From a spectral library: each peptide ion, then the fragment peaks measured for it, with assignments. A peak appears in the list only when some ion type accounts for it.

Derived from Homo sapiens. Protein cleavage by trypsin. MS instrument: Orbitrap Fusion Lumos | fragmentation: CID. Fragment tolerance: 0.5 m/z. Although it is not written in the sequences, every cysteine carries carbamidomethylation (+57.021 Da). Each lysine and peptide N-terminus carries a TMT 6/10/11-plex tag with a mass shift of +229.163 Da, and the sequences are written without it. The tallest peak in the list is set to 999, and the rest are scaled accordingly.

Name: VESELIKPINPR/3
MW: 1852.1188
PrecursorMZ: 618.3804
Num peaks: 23
255.12 89 y2-NH3
272.19 97 y2
329.27 119 b1
458.29 180 b2
459.27 58 b2 isotope
477.55 202 y6^2+
533.88 118 y7^2+
590.74 649 y8^2+
596.38 478 y5
597.38 252 y5 isotope
629.72 991 b7^2+
674.32 301 b4
675.51 155 b4 isotope
698.49 229 y10^2+
763.38 556 y11^2+
787.40 218 b5
788.45 101 b5 isotope
791.91 999 b10^2+
840.45 490 b11^2+
900.50 129 b6
901.52 94 b6 isotope
953.63 93 y6
954.68 67 y6 isotope
Conf.: 0.99

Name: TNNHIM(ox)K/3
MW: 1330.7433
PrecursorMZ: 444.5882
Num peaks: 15
318.87 324 y3^2+
334.73 501 y6^3+
348.78 999 b4^2+
376.20 208 y1
405.32 565 b5^2+
427.20 102 b2-H2O
438.90 985 parent-H2O^3+
523.30 708 y2
524.40 115 y2 isotope
559.27 255 b3
560.31 56 b3 isotope
636.33 135 y3
637.36 34 y3 isotope
696.33 316 b4
697.33 74 b4 isotope
Conf.: 0.95

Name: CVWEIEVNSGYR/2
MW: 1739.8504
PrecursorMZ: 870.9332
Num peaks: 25
362.23 189 a1
390.19 512 b1
461.31 175 a2
482.25 112 y4
489.24 363 b2
579.16 115 y5-NH3
596.25 114 y5
647.46 131 a3
675.25 243 b3
695.36 483 y6
776.39 97 a4
804.37 999 b4
805.56 120 b4 isotope
824.36 350 y7
862.16 832 parent-H2O^2+
917.58 320 b5
937.54 663 y8
1046.51 593 b6
1047.50 115 b6 isotope
1066.66 409 y9
1145.56 297 b7
1259.62 145 b8
1351.58 481 y11
1352.57 119 y11 isotope
1566.68 110 b11
Conf.: 0.99

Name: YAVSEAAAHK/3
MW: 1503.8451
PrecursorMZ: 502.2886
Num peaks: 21
257.14 619 y2^2+
292.69 165 y3^2+
328.20 146 y4^2+
363.80 281 y5^2+
376.29 999 y1
377.33 128 y1 isotope
390.32 142 b5^2+
425.66 356 b6^2+
461.31 219 b7^2+
496.49 951 parent-H2O^3+
513.33 760 y2
514.33 173 y2 isotope
563.30 108 b3
565.30 499 b9^2+
584.33 330 y3
779.37 385 b5
780.31 239 b5 isotope
850.43 236 b6
921.40 164 b7
992.40 225 b8
993.26 121 b8 isotope
Conf.: 0.99

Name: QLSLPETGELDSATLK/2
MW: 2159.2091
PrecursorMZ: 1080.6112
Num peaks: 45
330.29 29 a1
358.22 119 b1
376.31 71 y1
443.34 31 a2
471.29 149 b2
489.39 47 y2
530.33 38 a3
540.33 132 b3-H2O
558.33 346 b3
559.32 37 b3 isotope
590.39 71 y3
643.41 96 a4 or y4-H2O
653.42 194 b4-H2O
661.46 32 y4
671.42 410 b4
672.47 42 b4 isotope
730.42 23 y5-H2O
748.52 374 y5
749.52 36 y5 isotope
863.52 71 y6
897.66 106 b6
976.65 94 y7
998.60 57 b7
1071.77 34 parent-H2O^2+
1105.62 19 y8
1263.86 156 y10
1297.77 52 b10
1392.71 29 y11
1412.73 277 b11
1413.79 93 b11 isotope
1471.78 82 y12-H2O or a12
1489.77 999 y12
1490.86 378 y12 isotope
1499.72 19 b12
1570.78 33 b13
1602.88 100 y13
1603.84 28 y13 isotope
1653.82 18 b14-H2O
1671.83 52 b14
1689.86 148 y14
1690.94 49 y14 isotope
1766.89 24 b15-H2O
1784.88 54 b15
1802.90 94 y15
1803.86 28 y15 isotope
Conf.: 0.99